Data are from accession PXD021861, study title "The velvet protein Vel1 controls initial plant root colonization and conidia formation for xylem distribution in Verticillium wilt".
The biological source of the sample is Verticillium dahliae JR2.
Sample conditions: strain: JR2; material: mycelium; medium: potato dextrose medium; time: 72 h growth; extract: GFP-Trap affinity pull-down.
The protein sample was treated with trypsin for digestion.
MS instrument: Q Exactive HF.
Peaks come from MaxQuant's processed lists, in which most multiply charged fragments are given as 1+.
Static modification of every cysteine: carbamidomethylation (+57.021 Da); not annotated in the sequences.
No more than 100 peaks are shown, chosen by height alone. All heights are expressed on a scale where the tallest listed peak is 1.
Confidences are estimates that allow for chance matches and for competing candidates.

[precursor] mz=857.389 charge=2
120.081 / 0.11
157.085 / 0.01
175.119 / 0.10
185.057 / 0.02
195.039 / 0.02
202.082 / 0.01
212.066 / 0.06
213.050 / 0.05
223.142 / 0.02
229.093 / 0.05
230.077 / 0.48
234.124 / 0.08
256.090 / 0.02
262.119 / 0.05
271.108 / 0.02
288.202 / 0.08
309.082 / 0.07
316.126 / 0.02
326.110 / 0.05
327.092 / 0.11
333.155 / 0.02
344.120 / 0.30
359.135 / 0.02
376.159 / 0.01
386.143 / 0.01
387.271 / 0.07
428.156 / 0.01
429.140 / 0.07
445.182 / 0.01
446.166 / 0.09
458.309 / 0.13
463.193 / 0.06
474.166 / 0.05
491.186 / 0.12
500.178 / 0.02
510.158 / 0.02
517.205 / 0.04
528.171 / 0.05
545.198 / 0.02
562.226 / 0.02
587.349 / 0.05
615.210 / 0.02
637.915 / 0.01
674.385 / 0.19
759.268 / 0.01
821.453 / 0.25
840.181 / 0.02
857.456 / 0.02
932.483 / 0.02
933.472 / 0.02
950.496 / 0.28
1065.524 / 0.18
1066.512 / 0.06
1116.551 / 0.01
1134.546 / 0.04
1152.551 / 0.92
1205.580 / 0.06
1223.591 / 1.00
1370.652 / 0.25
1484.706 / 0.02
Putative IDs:
  DNNFASDEFSEAVLR, 0.99
Modifications: none
Calculated monoisotopic mass: 1712.7642 Da
Matched intensity: 89%
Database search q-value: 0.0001
Fragment matches:
120.08,Imm-F
175.12,y1
202.08,a2
212.07,b2-18
213.05,b2-17
229.09,int NN
230.08,b2
234.12,int NF-28
262.12,int NF
288.20,y2
316.13,a3
326.11,b3-18
327.09,b3-17
333.16,int NFA
344.12,b3
376.16,int NNF
387.27,y3
458.31,y4
463.19,a4
474.17,b4-17
491.19,b4
545.20,b5-17
562.23,b5
587.35,y5
674.39,y6
821.45,y7
932.48,y8-18
933.47,y8-17
950.50,y8
1065.52,y9
1134.55,y10-18
1152.55,y10
1205.58,y11-18
1223.59,y11
1370.65,y12
1484.71,y13